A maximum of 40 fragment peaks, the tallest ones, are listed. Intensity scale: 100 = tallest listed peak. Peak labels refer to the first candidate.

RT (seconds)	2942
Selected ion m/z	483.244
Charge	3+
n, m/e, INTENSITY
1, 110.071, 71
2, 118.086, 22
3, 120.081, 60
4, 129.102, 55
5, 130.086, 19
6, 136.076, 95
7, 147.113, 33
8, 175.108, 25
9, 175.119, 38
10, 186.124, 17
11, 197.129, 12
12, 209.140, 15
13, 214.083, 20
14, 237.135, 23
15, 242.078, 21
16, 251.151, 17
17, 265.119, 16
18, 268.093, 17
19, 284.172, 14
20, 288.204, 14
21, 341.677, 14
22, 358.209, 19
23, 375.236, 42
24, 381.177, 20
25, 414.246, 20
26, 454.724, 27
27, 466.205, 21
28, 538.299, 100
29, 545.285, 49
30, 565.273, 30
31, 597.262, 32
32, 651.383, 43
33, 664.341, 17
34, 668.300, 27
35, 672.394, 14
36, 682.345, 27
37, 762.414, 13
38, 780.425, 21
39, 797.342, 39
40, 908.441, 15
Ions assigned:
  175.12 y1
  288.20 y2
  375.24 y3
  538.30 y4
  651.38 y5
  780.43 y6
  237.14 b2
  597.26 b6
  668.30 b7
  797.34 b8
  358.21 y3-NH3
  762.41 y6-H2O
  209.14 a2
  110.07 Imm-H
  136.08 Imm-Y
Candidate: HVSESGAELYSIR
Estimated confidence: very strong
Modifications: none
Theoretical neutral mass: 1446.7103 Da
Backbone bonds with an ion: 8 of 12
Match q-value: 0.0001
Order not fixed by the main ion series: H1-V2, S3-G6

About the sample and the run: The proteins were cleaved with trypsin. Instrument used: Orbitrap Exploris 480. Fragmentation used: HCD.